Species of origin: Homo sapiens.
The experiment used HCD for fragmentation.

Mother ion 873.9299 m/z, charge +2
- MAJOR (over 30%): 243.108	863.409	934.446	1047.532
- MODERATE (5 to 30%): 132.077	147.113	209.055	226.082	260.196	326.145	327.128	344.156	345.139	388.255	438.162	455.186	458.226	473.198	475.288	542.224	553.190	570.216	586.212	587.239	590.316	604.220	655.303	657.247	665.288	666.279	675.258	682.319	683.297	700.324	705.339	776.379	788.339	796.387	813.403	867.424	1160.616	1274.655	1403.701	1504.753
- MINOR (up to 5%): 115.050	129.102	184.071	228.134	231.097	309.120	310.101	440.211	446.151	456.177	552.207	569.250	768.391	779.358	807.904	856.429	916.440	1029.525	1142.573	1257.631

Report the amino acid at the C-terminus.
Lysine [K].

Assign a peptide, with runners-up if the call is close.
NQTENLLASADDSGAIK (0.99)

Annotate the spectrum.
mz,ion
147.113,y1
260.196,y2
388.255,y4
475.288,y5
590.316,y6
705.339,y7
776.379,y8
863.409,y9
934.446,y10
1047.532,y11
1160.616,y12
1274.655,y13
1403.701,y14
1504.753,y15
243.108,b2
344.156,b3
473.198,b4
587.239,b5
700.324,b6
813.403,b7
129.102,y1-H2O
916.440,y10-H2O
1029.525,y11-H2O
1257.631,y13-NH3
807.904,y16-H2O²⁺
226.082,b2-NH3
326.145,b3-H2O
327.128,b3-NH3
455.186,b4-H2O
456.177,b4-NH3
570.216,b5-NH3
682.319,b6-H2O
683.297,b6-NH3
796.387,b7-NH3
867.424,b8-NH3
228.134,internal NL
231.097,internal TE
345.139,internal TEN
458.226,internal TENL

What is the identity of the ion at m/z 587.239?
The ion at m/z 587.239 is b5, corresponding to the first 5 residues (NQTEN), charge 1+.

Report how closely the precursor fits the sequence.
m/z (calc) = 873.9289; error = +1.2 ppm.

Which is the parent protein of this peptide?
WD repeat-containing protein 53 (WDR53, Q7Z5U6), residues 103 to 119.

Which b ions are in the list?
b2, b3, b4, b5, b6 and b7.